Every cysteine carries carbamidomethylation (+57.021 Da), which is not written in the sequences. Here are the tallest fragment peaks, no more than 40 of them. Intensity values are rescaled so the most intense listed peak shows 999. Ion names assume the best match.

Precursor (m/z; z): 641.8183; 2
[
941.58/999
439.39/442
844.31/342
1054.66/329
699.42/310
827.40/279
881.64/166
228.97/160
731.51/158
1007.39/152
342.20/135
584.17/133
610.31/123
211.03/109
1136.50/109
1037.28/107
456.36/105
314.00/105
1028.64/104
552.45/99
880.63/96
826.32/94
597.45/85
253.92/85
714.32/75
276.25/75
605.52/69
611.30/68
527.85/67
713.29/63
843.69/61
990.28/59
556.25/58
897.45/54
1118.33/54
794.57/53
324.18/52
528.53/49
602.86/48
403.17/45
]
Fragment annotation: {"211.03": "b2-H2O", "228.97": "b2", "276.25": "y2", "314.00": "a3", "324.18": "b3-H2O", "342.20": "b3", "439.39": "y3", "456.36": "b4", "527.85": "y8++", "552.45": "y4", "556.25": "a5", "584.17": "b5", "699.42": "y5", "713.29": "b6-H2O", "714.32": "b6-NH3", "731.51": "b6", "826.32": "b7-H2O", "827.40": "y6 or b7-NH3", "844.31": "b7", "941.58": "y7", "1007.39": "b8", "1054.66": "y8", "1136.50": "b9"}
Shortlist:
1. [Acetyl]-DALNQFLYEK | fairly high
PTMs: acetylation on the N-terminus
Molecular formula: C59H87N13O19
Bonds covered: 8 of 9
From protein: Ribonuclease J2 (rnjB, O31760)
Organism: Bacillus subtilis

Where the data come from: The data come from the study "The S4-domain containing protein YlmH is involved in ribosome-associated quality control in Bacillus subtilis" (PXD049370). The sample was prepared from Bacillus subtilis subsp. subtilis str. 168. Conditions of this sample: strain: 168; material: cells; medium: LB; extract: anti-FLAG affinity pull-down, in-gel tryptic digest. Cleaved with trypsin. The data come from Q Exactive Plus. Fragments were measured at unit resolution, so match them within 0.5 m/z.